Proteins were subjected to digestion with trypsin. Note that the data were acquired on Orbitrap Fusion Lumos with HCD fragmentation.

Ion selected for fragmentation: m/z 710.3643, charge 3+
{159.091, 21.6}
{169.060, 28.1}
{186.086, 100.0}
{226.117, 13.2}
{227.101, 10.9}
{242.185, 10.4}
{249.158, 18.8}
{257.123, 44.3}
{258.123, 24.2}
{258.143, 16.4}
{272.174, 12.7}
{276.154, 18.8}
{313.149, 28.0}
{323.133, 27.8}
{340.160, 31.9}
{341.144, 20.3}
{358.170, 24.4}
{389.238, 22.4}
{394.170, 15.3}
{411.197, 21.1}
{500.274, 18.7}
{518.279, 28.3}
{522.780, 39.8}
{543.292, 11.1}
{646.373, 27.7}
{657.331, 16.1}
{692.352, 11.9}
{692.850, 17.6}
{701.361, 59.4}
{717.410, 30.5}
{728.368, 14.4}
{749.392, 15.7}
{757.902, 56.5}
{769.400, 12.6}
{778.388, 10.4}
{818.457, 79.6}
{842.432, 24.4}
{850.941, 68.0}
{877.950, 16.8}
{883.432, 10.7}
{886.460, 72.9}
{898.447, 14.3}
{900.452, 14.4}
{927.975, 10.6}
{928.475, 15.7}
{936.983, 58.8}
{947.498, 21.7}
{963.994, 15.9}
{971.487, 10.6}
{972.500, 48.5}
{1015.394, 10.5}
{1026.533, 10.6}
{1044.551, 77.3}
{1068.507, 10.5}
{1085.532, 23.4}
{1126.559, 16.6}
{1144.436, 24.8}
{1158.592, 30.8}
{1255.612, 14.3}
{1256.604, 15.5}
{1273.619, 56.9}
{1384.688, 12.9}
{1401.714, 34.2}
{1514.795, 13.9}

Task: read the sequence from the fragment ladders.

The precursor appears at m/z 710.3643 with charge 3+; its neutral mass is 2128.071 Da.

Reading the y ions from the C-terminus, with water plus a proton (19.018) as the start:
y2 276.154: +257.136 = possibly A + W, or E + K, or R + T (order not shown)
y3 389.238: +113.084 = L/I
y4 518.279: +129.041 = E
y5 646.373: +128.094 = K
y6 717.410: +71.037 = A
y7 818.457: +101.047 = T
y8 947.498: +129.041 = E
y9 1044.551: +97.053 = P
y10 1158.592: +114.041 = N
y11 1273.619: +115.027 = D
y12 1401.714: +128.095 = K
y13 1514.795: +113.081 = L/I
The gap from the last y ion to the whole peptide (MH+) is 614.28, which corresponds to a gap (residues unknown)

b ladder, starting at 1.007 for a proton, read from the N-terminus:
b2 186.086: +185.079 = possibly A + N, or G + Q (order not shown)
b3 257.123: +71.037 = A
b4 358.170: +101.047 = T
b? 728.368: +370.198 = a gap (residues unknown)
b? 971.487: +243.119 = possibly D + K, or G + W, or R + S (order not shown)
b? 1085.532: +114.045 = N

Given the precursor mass, the b ion at 358.170 and the y ion at 1514.795 break bonds that are 257.12 apart: possibly A + W, or E + K, or E + Q (order not shown)

Result: (185.079 Da)AT(257.12 Da)LKDNPETAKEL(257.136 Da), incomplete where a mass is shown. L stands for leucine or isoleucine, which have the same mass.

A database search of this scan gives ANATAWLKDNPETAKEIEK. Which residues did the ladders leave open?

AN weighs 185.080, for the gap of 185.079.
AW weighs 257.116, for the gap of 257.12.
EK weighs 257.138, for the gap of 257.136.
Calculated mass 2128.080 Da; observed 2128.071 Da.

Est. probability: 99%
Fragment annotation: 186.09 b2 | 818.46 y7 | 1044.55 y9 | 886.46 y15(2+) | 850.94 y14(2+) | 701.36 y12(2+) | 936.98 y16(2+) | 1273.62 y11 | 757.90 y13(2+) | 972.50 y17(2+) | 257.12 b3 | 522.78 y9(2+) | 1401.71 y12 | 340.16 b4-H2O | 1158.59 y10 | 717.41 y6 | 518.28 y4 | 169.06 b2-NH3 | 646.37 y5 | 842.43 y14-NH3(2+) | 358.17 b4 | 258.12 internal AW | 1085.53 b10 | 389.24 y3 | 947.50 y8 | 159.09 imm(W) | 411.20 b5-H2O | 341.14 b4-NH3 | 276.15 y2 | 500.27 y4-H2O | 692.85 y12-NH3(2+) | 877.95 y15-NH3(2+) | 258.14 y2-H2O | 963.99 y17-NH3(2+) | 749.39 y13-NH3(2+) | 928.48 y16-NH3(2+) | 1256.60 y11-NH3 | 728.37 b7 | 1255.61 y11-H2O | 1514.80 y13 | 1384.69 y12-NH3 | 692.35 y12-H2O(2+) | 543.29 internal WLKD | 227.10 internal PE | 971.49 b9 | 1026.53 y9-H2O | 927.98 y16-H2O(2+) | 1068.51 b10-NH3 | 242.19 internal LK